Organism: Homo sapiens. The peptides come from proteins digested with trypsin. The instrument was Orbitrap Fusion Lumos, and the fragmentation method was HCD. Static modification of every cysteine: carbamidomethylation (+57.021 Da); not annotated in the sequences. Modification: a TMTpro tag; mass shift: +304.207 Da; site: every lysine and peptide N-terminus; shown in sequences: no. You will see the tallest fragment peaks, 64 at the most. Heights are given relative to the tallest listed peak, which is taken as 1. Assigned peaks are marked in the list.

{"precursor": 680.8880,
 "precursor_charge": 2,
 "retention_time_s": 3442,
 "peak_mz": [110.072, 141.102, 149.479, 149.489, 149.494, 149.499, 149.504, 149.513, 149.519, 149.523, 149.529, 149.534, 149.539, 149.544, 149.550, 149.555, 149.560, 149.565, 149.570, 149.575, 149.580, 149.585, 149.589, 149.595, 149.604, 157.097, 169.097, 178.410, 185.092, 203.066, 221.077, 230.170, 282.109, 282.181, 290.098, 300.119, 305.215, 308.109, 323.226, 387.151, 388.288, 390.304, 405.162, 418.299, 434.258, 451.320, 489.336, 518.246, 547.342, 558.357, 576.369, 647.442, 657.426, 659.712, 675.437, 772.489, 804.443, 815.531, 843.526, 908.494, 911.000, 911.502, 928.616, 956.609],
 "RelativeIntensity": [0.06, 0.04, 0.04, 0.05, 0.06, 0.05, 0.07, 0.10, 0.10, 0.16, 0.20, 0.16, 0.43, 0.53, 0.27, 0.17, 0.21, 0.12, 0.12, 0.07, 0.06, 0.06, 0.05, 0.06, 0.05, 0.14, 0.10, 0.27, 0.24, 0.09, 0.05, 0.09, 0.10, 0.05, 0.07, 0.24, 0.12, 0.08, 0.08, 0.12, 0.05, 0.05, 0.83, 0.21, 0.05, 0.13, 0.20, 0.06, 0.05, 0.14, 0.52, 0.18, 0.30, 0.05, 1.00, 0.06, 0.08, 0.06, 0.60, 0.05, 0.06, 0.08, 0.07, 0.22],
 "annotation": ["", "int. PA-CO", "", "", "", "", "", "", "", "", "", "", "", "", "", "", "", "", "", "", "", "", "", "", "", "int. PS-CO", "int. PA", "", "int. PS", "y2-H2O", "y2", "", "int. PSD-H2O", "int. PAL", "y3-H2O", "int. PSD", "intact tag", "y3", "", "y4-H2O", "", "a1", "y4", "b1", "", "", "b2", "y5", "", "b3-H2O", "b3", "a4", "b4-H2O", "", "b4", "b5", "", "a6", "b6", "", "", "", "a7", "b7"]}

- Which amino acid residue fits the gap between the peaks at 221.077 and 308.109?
  The step is 87.032; serine (S) has residue mass 87.032 and matches it.

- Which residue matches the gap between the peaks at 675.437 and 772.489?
  The spacing comes out at 97.052. That corresponds to proline (P), residue mass 97.053.

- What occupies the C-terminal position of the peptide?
  Residue: serine (S).

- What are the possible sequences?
  LASVPALPSDS 0.99

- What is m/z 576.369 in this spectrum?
  For m/z 576.369, the assignment is b3: the first 3 residues (LAS), charge 1+.

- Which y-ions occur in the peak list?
  y2, y3, y4 and y5.